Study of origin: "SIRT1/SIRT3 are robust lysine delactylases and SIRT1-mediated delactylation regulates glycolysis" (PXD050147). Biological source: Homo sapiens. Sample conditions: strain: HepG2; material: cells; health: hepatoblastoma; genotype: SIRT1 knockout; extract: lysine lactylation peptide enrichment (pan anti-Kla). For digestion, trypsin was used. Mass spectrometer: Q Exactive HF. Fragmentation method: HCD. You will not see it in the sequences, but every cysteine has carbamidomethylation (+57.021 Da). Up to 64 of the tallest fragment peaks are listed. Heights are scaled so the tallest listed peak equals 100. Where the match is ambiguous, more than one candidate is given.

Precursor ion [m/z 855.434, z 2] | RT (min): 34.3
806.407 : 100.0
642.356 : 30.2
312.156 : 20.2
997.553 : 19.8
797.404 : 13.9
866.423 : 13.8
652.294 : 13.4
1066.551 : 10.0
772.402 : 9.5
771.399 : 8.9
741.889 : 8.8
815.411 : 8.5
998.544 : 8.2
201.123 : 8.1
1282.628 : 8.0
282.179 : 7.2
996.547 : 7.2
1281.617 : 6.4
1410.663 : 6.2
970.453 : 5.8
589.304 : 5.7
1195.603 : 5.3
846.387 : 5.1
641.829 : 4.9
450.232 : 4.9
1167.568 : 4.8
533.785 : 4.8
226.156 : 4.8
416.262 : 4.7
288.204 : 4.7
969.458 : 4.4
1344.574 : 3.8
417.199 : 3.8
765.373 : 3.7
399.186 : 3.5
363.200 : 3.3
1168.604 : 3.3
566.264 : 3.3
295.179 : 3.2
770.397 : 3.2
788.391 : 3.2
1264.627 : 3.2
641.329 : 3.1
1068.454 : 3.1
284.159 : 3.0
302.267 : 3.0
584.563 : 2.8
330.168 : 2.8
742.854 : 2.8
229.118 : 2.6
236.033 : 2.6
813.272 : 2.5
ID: VTVENTK[+72.0211]TISDSTSR
Estimated probability: 90%
Molecular formula: C69H120N20O30 | Calculated monoisotopic mass: 1708.8479 Da | Share of listed intensity explained: 23% | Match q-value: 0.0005 | Order taken from the database: V1-T2, S10-D11, T13-R15
What each peak is: 363.20 -> y3, 450.23 -> y4, 652.29 -> y6, 765.37 -> y7, 866.42 -> y8, 1066.55 -> y9, 1167.57 -> y10, 1281.62 -> y11, 641.33 -> y11++, 1410.66 -> y12, 201.12 -> b2, 282.18 -> b3-H2O, 641.83 -> y11++ iso1, 1282.63 -> y11 iso1